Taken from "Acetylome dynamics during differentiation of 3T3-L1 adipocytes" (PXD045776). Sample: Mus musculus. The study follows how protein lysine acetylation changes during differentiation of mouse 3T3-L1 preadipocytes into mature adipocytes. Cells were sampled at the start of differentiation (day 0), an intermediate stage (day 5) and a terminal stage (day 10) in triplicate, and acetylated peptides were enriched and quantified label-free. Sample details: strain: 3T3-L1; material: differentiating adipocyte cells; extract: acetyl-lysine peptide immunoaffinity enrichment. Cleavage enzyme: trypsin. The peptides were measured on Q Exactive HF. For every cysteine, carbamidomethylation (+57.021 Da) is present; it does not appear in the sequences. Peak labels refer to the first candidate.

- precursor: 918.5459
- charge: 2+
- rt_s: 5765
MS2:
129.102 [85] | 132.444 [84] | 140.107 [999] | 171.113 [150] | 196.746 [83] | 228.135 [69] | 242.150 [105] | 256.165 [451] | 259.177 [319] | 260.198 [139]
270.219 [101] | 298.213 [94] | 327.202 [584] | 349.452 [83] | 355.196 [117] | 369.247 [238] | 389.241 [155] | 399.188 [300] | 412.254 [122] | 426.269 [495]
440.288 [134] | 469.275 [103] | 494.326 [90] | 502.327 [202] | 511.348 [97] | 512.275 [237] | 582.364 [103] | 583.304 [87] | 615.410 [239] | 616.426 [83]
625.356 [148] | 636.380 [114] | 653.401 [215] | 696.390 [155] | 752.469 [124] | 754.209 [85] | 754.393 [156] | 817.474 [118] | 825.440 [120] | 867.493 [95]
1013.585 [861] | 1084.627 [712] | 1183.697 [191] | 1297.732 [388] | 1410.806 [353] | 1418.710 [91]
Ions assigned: 260.20 y2 +IK, 389.24 y3 +E, 502.33 y4 +I, 615.41 y5 +I, 817.47 y7 +SD, 1013.59 y9 +PV, 1084.63 y10 +A, 1183.70 y11 +V, 1297.73 y12 +N, 1410.81 y13 +L, 171.11 b2 +VA, 242.15 b3 +A, 426.27 b4 +K[Propionyl], 653.40 b6 +LN, 752.47 b7 +V, 412.25 b8(2+) +A, 129.10 y1-H2O, 636.38 b6-NH3, 228.14 int(LN), 256.17 int(AK[Propionyl]), 270.22 int(K[Propionyl]L-CO), 298.21 int(K[Propionyl]L), 327.20 int(AAK[Propionyl]), 355.20 int(APVS), 369.25 int(AK[Propionyl]L), 399.19 int(PVSD), 440.29 int(AAK[Propionyl]L), 512.28 int(PVSDI), 625.36 int(PVSDII)
Top hit: VAAK[Propionyl]LNVAPVSDIIEIK
Probability correct: 90%
PTMs: propionylation on K4 | Calculated mass: 1835.0768 Da | Error: +0.2 ppm | Share of listed intensity explained: 72% | Bond coverage: 12 of 16 | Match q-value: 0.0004 | From protein: Electron transfer flavoprotein subunit alpha, mitochondrial (Etfa, Q99LC5) | Neutral mass: 1835.077 Da | Order not fixed by the main ion series: V1-A2, P9-V10, S11-D12, I16-K17